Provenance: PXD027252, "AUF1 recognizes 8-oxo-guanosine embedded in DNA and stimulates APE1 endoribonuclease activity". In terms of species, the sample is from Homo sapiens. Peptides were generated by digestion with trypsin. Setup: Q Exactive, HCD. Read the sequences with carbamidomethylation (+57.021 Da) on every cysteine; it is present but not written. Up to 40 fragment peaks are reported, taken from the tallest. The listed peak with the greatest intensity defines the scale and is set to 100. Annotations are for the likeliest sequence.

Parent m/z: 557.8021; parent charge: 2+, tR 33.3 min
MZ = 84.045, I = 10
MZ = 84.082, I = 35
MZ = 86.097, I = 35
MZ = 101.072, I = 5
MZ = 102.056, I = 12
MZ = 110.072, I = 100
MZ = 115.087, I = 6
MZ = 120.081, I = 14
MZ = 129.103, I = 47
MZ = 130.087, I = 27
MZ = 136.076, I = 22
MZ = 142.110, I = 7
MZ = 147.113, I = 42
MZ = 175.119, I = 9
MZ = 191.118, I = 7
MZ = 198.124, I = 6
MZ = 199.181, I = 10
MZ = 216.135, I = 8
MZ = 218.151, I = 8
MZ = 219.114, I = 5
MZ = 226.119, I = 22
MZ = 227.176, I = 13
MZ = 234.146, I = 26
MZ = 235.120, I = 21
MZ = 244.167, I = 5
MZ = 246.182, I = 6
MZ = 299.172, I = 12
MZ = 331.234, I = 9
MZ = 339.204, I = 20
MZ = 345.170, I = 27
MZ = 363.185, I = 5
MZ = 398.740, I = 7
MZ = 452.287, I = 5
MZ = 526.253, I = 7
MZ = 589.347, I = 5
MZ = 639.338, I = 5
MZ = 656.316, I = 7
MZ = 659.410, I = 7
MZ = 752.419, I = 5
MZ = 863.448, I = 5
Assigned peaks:
* 147.11 = y1 +K
* 234.15 = y2 +S
* 363.19 = y3 +E
* 526.25 = y4 +Y
* 639.34 = y5 +L
* 235.12 = b2 +HP
* 589.35 = b5 +QLL
* 752.42 = b6 +Y
* 129.10 = y1-H2O
* 130.09 = y1-NH3
* 216.14 = y2-H2O
* 345.17 = b3-H2O
* 863.45 = b7-H2O
* 198.12 = int(PQ-CO)
* 199.18 = int(LL-CO)
* 226.12 = int(PQ)
* 227.18 = int(LL)
* 339.20 = int(PQL)
* 452.29 = int(PQLL)
* 84.05 = imm. E-H2O
* 84.08 = imm. K-NH3
* 86.10 = imm. L/I
* 101.07 = imm. Q
* 102.06 = imm. E
* 110.07 = imm. H
* 136.08 = imm. Y
Top hit: HPQLLYESK - 0.99
Mods: none; Mass error: +7.0 ppm; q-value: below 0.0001; Order taken from the database: H1-P2, Q3-L4